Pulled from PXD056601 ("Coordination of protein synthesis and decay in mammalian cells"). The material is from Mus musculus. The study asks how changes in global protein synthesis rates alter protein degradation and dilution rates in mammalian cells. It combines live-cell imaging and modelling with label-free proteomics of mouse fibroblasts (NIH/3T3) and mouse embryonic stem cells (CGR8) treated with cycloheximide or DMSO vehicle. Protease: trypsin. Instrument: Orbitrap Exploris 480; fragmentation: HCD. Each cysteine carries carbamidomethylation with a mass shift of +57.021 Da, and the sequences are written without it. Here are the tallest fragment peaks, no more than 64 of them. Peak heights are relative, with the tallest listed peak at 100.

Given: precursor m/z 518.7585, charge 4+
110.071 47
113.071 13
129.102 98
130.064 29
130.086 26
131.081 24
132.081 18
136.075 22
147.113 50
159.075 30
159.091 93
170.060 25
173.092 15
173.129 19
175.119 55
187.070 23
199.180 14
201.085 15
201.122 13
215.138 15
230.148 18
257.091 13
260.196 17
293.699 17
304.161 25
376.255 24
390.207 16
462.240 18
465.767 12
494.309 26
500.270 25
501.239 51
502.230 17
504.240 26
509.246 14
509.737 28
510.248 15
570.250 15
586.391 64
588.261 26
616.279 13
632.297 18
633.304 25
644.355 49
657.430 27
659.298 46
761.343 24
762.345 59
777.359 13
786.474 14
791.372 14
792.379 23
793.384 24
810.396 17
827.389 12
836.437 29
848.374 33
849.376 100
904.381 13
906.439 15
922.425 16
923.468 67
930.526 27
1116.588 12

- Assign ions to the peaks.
  147.113 = y1; 376.255 = y3; 586.391 = y5; 293.699 = y5++; 657.430 = y6; 786.474 = y7; 930.526 = y9; 465.767 = y9++; 1116.588 = y11; 159.075 = b2; 588.261 = b6; 659.298 = b7; 827.389 = b9; 129.102 = y1-H2O; 130.086 = y1-NH3; 570.250 = b6-H2O; 131.081 = a2

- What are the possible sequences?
  #1 ASGDKEAPAEGEGSEAPITKK | very high, 99%
Probably mixed in: WSEQAEER [z=2] - 175.119 = y1; 304.161 = y2; 504.240 = y4; 632.297 = y5; 761.343 = y6; 848.374 = y7